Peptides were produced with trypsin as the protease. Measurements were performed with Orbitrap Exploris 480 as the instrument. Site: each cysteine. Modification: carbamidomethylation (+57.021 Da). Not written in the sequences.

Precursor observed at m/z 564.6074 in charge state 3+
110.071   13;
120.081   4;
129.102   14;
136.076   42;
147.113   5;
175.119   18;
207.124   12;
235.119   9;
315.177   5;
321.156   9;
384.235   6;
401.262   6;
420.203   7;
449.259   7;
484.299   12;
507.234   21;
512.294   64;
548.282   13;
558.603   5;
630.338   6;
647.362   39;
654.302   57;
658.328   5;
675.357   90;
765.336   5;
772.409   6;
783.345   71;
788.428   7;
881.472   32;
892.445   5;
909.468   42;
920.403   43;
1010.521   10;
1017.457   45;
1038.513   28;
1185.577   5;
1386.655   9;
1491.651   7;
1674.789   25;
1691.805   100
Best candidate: RINQYPHEFSGGMR
Certainty: very high
Modifications: none
Theoretical neutral mass: 1690.7998 Da
Intensity explained: 88%
Bonds covered: 10 of 13
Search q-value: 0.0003
Neutral mass: 1690.800 Da
Residues the ladder does not order: R1-N3
Identified fragments:
110.071   13 imm H;
120.081   4 imm F;
129.102   14 unassigned;
136.076   42 imm Y;
147.113   5 unassigned;
175.119   18 y1;
207.124   12 internal PH-28;
235.119   9 internal PH;
315.177   5 unassigned;
321.156   9 unassigned;
384.235   6 b3;
401.262   6 unassigned;
420.203   7 y4;
449.259   7 unassigned;
484.299   12 a4;
507.234   21 y5;
512.294   64 b4;
548.282   13 unassigned;
558.603   5 prec-18^3+;
630.338   6 unassigned;
647.362   39 a5;
654.302   57 y6;
658.328   5 b5-17;
675.357   90 b5;
765.336   5 y7-18;
772.409   6 b6;
783.345   71 y7;
788.428   7 unassigned;
881.472   32 a7;
892.445   5 b7-17;
909.468   42 b7;
920.403   43 y8;
1010.521   10 a8;
1017.457   45 y9;
1038.513   28 b8;
1185.577   5 b9;
1386.655   9 b12;
1491.651   7 unassigned;
1674.789   25 unassigned;
1691.805   100 prec